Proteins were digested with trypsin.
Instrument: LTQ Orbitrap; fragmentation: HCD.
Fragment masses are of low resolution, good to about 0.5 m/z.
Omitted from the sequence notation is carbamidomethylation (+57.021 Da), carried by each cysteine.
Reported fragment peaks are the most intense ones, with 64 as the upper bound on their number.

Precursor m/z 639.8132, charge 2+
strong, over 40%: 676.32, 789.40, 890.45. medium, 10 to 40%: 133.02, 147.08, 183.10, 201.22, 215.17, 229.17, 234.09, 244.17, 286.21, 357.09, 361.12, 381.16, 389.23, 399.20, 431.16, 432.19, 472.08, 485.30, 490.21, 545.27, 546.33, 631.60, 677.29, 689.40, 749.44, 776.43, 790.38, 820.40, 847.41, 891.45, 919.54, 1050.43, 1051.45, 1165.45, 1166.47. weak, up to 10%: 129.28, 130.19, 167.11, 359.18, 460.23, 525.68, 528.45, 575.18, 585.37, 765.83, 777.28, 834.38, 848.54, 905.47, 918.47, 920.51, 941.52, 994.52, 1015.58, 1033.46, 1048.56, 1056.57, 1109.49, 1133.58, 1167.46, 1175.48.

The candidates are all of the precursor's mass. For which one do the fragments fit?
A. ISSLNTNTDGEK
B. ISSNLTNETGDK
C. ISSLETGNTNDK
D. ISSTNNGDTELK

(D)
Totals of matched b and y ions: 3 for A, 3 for B, 5 for C and 8 for D.

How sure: 98%
Assigned peaks:
y1 147.08
b2-18 183.10
b2 201.22
b4 or y3 389.23
b5-18 485.30
y4 490.21
y7 776.43
y7 isotope 777.28
b8 789.40
b8 isotope 790.38
y8 890.45
y8 isotope 891.45
y11 1165.45
y11 isotope 1166.47